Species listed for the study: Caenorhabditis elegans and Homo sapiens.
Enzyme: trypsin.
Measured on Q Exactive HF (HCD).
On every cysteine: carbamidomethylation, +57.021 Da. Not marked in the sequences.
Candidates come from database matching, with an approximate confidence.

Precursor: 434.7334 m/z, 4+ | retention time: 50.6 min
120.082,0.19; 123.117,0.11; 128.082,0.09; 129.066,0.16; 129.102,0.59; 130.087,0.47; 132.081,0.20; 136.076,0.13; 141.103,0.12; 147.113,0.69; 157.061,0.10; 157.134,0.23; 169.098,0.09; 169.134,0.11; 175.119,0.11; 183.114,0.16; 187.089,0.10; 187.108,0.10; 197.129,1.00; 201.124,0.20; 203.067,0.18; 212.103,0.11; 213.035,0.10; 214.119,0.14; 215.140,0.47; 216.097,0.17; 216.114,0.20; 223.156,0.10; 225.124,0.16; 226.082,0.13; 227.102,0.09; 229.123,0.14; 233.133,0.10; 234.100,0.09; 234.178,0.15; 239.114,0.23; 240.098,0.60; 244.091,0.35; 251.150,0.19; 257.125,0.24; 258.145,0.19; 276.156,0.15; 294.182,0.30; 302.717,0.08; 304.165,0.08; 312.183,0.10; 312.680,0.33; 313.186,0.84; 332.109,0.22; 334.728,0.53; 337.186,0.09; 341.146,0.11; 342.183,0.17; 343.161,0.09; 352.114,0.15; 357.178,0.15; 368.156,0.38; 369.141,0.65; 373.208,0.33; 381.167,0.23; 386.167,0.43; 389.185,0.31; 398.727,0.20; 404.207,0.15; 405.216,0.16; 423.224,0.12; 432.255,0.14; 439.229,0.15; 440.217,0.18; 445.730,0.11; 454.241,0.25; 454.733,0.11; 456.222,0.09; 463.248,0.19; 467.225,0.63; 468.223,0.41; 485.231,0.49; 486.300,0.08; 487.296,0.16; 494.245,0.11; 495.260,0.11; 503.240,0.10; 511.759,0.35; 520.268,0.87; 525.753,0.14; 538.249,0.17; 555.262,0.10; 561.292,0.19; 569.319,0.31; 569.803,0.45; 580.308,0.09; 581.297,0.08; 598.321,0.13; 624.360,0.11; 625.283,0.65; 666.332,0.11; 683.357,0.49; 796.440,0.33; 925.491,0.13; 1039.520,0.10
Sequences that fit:
  QQEVIVNELNHREK, probability 0.99
PTMs: none | Monoisotopic mass: 1734.9013 Da | Mass error: +1.8 ppm | Intensity explained: 49% | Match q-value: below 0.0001 | Protein's organism: Caenorhabditis elegans | Neutral mass: 1734.904 Da | Order taken from the database: none
Identified fragments:
m/z 520.268: y8++
m/z 147.113: y1
m/z 369.141: b3-NH3
m/z 467.225: b4-H2O
m/z 240.098: b2-NH3
m/z 129.102: y1-H2O
m/z 485.231: b4
m/z 683.357: y5
m/z 130.087: y1-NH3
m/z 569.803: y9++
m/z 386.167: b3
m/z 368.156: b3-H2O
m/z 511.759: y8-NH3++
m/z 244.091: internal-NE
m/z 796.440: y6
m/z 569.319: y4
m/z 454.241: y7-H2O++
m/z 257.125: b2
m/z 239.114: b2-H2O
m/z 398.727: y6++
m/z 258.145: y2-H2O
m/z 463.248: y7++
m/z 561.292: y9-NH3++
m/z 216.097: internal-NE-CO
m/z 342.183: y5++
m/z 276.156: y2
m/z 357.178: internal-QEV
m/z 214.119: internal-VN
m/z 432.255: y3
m/z 226.082: internal-NE-H2O
m/z 925.491: y7
m/z 598.321: b5
m/z 454.733: y7-NH3++
m/z 666.332: y5-NH3
m/z 1039.520: y8
m/z 580.308: b5-H2O
m/z 343.161: internal-VNE
m/z 581.297: b5-NH3